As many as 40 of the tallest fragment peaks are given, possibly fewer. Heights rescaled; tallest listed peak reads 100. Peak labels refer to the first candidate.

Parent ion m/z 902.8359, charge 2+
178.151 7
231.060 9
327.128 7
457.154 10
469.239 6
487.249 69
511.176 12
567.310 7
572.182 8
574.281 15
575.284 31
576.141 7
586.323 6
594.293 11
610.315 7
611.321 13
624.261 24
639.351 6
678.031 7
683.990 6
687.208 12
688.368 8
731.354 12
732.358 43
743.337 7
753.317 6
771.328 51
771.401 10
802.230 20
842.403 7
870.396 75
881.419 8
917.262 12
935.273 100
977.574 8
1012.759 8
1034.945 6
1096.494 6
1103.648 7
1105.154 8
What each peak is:
* 935.273 = y8
* 511.176 = b4
* 624.261 = b5 +I
* 771.328 = b6 +F
* 870.396 = b7 +V
* 1096.494 = b9 +PE
* 231.060 = y2-H2O
* 576.141 = y5-H2O
* 917.262 = y8-H2O
* 753.317 = b6-H2O
* 743.337 = a6
* 842.403 = a7
* 457.154 = PEDD internal
* 572.182 = PEDDD internal
* 687.208 = PEDDDD internal
Plausible peptides:
* EEHDIFVPEDDDDDD (0.90)
Elemental formula: C74H101N17O36
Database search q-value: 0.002
Protein match: Essential MCU regulator, mitochondrial (SMDT1, Q9H4I9)
Order not fixed by the main ion series: E1-D4, P8-E9

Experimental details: PMA-differentiated THP-1 cells infected with BCG-GFP; lysis, immunoprecipitation with W6/32 (HLA class I), acid elution, RP-HPLC cleanup into two pooled fractions (odd/even); nanoLC-MS/MS on Orbitrap Fusion Lumos, HCD, searched with no enzyme specificity. Recorded for this sample: organism: Homo sapiens infected with Mycobacterium bovis BCG; strain: THP-1; material: macrophage-like cells (PMA-differentiated); treatment: infection with BCG-GFP; extract: HLA class I-bound peptides (W6/32 immunoprecipitation); fraction: pooled odd HPLC fractions. The experiment did not involve protease digestion of the sample. Tandem mass spectra were obtained on Orbitrap Fusion Lumos.